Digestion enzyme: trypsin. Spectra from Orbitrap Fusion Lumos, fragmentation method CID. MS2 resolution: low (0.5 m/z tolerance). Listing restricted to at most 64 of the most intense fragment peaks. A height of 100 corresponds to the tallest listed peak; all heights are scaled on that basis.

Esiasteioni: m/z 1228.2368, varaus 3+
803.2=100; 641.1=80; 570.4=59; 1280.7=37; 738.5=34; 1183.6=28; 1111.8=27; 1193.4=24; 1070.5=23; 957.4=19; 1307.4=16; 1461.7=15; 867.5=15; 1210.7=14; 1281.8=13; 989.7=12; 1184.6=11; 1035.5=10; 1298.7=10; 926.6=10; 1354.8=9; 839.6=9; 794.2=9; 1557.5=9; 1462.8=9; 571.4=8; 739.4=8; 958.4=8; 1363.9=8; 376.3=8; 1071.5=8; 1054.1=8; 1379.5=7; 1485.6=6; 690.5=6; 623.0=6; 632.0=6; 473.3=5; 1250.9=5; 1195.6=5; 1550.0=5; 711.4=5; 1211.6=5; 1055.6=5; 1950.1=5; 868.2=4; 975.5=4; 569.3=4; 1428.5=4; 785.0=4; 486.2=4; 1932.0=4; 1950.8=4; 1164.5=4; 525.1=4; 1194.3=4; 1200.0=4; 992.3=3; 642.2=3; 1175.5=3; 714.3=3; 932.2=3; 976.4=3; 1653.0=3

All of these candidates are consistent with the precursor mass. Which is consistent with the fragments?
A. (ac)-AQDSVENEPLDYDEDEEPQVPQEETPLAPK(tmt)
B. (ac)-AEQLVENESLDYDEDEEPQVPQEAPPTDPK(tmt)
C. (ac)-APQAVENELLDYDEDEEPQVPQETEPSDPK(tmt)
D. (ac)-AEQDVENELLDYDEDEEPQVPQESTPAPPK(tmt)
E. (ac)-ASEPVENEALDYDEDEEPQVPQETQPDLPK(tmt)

D, sequence (ac)-AEQDVENELLDYDEDEEPQVPQESTPAPPK(tmt). For the b and y ions, the match counts are 2 for A, 3 for B, 2 for C, 32 for D and 3 for E.

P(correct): 99%
Assignments:
y1: 376.3
y2: 473.3
b4: 486.2
y3: 570.4
y3 iso1: 571.4
y10^2: 641.1
y11^2: 690.5
b6: 714.3
y5: 738.5
y5 iso1: 739.4
y13^2: 803.2
y6: 839.6
y14^2: 867.5
y7: 926.6
y15^2: 932.2
b8: 957.4
b8 iso1: 958.4
b16^2: 975.5
y16^2: 989.7
y17^2: 1054.1
y8: 1055.6
b9: 1070.5
b9 iso1: 1071.5
y18^2: 1111.8
b10 or y9: 1183.6
y19^2 or b20-H2O^2: 1193.4
y10: 1280.7
y10 iso1: 1281.8
b11: 1298.7
y21^2: 1307.4
y22-H2O^2: 1354.8
y22^2: 1363.9
y23^2: 1428.5
b12: 1461.7
b12 iso1: 1462.8
y25^2: 1550.0
b27^2: 1557.5